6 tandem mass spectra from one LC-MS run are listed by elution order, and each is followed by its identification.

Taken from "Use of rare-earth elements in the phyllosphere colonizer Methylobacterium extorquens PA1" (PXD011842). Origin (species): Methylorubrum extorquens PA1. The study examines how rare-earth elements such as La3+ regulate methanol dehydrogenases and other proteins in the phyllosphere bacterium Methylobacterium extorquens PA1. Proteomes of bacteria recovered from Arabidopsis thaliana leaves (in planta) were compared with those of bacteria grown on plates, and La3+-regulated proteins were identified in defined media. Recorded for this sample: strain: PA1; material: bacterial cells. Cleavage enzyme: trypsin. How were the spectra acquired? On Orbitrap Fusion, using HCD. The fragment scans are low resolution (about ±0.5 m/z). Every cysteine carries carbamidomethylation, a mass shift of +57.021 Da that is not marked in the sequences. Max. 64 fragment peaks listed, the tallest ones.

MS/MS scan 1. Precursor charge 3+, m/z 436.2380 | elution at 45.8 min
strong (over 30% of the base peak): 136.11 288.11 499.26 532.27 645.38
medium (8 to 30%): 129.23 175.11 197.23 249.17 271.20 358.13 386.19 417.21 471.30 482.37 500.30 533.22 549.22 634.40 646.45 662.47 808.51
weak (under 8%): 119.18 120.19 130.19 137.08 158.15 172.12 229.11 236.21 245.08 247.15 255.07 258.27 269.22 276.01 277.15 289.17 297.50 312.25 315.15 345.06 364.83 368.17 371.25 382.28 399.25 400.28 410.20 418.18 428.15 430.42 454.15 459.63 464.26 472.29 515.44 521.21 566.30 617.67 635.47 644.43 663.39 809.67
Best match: KADAIYLDEIR
Reliability: 99%
PTMs: none
Ions assigned:
- 136.11: imm(Y)
- 532.27: y4
- 645.38: y5
- 499.26: b5
- 288.11: y2
- 417.21: y3
- 386.19: b4
- 662.47: b6
- 175.11: y1
- 646.45: y5 M+1
- 533.22: y4 M+1
- 271.20: y2-NH3
- 500.30: b5 M+1
- 808.51: y6
- 315.15: b3
- 418.18: y3 M+1
- 399.25: y3-H2O
- 368.17: b4-H2O
- 663.39: b6 M+1
- 809.67: y6 M+1
- 172.12: a2

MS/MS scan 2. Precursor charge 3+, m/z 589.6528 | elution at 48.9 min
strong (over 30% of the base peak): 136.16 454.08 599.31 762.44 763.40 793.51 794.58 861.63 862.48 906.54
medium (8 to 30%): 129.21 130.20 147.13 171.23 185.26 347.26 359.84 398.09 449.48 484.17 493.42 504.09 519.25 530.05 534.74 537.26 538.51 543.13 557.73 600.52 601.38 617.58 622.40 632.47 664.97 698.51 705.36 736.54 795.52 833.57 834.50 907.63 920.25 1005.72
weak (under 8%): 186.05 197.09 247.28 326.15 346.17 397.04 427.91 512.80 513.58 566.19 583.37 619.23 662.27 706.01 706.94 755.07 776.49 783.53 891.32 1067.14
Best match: RVLDDYVIGQDFAKK
Reliability: 99%
PTMs: none
Ions assigned:
- 762.44: b6
- 793.51: y7
- 861.63: b7
- 599.31: b5
- 454.08: y8++
- 136.16: imm(Y)
- 763.40: b6 M+1
- 862.48: b7 M+1
- 794.58: y7 M+1
- 906.54: y8
- 907.63: y8 M+1
- 147.13: y1
- 1005.72: y9
- 493.42: y4
- 736.54: y6
- 185.26: b3++
- 776.49: y7-NH3
- 346.17: y3
- 247.28: y4++

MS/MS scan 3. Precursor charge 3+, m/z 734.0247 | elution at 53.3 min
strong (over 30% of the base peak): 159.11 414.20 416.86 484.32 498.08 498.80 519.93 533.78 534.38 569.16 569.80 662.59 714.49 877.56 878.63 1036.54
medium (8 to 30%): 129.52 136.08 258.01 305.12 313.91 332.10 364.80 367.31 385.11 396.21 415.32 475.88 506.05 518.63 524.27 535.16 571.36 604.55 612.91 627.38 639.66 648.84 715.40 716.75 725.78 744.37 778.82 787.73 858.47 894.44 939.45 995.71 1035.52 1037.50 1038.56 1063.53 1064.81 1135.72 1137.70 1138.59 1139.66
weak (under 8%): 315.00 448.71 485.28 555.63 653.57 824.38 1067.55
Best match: VGAQHSHDYAAWYSNVPGLK
Reliability: 90%
PTMs: none
Ions assigned:
- 414.20: y4
- 533.78: b10++
- 877.56: y8
- 159.11: imm(W)
- 416.86: b8++
- 714.49: y7
- 569.16: b11++
- 878.63: y8 M+1
- 662.59: b12++
- 498.08: b9++
- 1137.70: b11
- 1138.59: b11 M+1
- 415.32: y4 M+1
- 136.08: imm(Y)
- 1063.53: y9
- 627.38: y6
- 787.73: b14++
- 653.57: b12-H2O++

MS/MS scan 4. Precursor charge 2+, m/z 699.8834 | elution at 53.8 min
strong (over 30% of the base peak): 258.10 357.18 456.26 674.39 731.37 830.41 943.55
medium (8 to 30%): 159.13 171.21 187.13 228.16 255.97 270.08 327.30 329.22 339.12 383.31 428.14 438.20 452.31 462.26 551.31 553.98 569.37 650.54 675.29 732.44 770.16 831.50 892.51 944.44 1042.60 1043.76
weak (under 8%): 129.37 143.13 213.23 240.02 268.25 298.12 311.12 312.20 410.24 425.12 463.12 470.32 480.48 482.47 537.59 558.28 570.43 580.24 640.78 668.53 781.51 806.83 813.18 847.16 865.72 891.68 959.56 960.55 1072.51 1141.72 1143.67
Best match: SVAVVIVGPDGTER
Reliability: 99%
PTMs: none
Ions assigned:
- 731.37: y7
- 830.41: y8
- 258.10: b3
- 357.18: b4
- 674.39: y6
- 456.26: b5
- 943.55: y9
- 551.31: b6-H2O
- 462.26: y4
- 1042.60: y10
- 438.20: b5-H2O
- 187.13: b2
- 732.44: y7 M+1
- 831.50: y8 M+1
- 339.12: b4-H2O
- 329.22: a4
- 569.37: b6
- 944.44: y9 M+1
- 675.29: y6 M+1
- 159.13: a2
- 1043.76: y10 M+1
- 650.54: b7-H2O
- 668.53: b7
- 463.12: y4 M+1
- 240.02: b3-H2O
- 1141.72: y11
- 570.43: b6 M+1

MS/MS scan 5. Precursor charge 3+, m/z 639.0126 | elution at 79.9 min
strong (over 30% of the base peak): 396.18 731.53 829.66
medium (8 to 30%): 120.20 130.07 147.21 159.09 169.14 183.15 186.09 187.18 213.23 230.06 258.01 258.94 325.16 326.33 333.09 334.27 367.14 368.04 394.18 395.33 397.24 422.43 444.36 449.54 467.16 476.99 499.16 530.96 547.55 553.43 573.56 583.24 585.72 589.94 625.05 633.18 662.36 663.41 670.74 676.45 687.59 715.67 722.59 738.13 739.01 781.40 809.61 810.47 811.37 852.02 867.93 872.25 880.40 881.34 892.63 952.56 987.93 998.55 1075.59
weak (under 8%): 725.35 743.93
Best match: WAPVSPVSGRLDAFVWK
Reliability: 99%
PTMs: none
Ions assigned:
- 829.66: y15++
- 731.53: y13++
- 553.43: y15+++
- 159.09: imm(W)
- 333.09: y2
- 230.06: a2
- 881.34: b9
- 120.20: imm(F)
- 147.21: y1
- 589.94: y10++
- 258.01: b2

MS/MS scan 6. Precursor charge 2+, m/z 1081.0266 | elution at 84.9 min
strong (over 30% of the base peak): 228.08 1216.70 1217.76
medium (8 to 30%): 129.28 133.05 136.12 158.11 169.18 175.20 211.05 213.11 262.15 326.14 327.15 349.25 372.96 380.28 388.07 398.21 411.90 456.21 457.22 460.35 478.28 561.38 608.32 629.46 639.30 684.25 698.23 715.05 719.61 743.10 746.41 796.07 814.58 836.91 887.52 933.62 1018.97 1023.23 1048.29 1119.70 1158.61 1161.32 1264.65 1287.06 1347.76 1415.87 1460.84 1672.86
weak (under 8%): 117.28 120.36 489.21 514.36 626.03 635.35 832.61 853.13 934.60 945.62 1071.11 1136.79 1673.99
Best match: VQCTPDLMPADLTGTTVWR
Reliability: 99%
PTMs: only the fixed ones
Ions assigned:
- 1216.70: y11
- 228.08: b2
- 1217.76: y11 M+1
- 933.62: y8
- 887.52: y16++
- 719.61: y6
- 836.91: y15++
- 1672.86: y15
- 1347.76: y12
- 814.58: b7
- 561.38: y4
- 1460.84: y13
- 460.35: y3
- 175.20: y1
- 211.05: b2-NH3
- 158.11: y1-NH3
- 1119.70: y10
- 684.25: b6-NH3
- 934.60: y8 M+1
- 1673.99: y15 M+1
- 489.21: b4
- 945.62: b8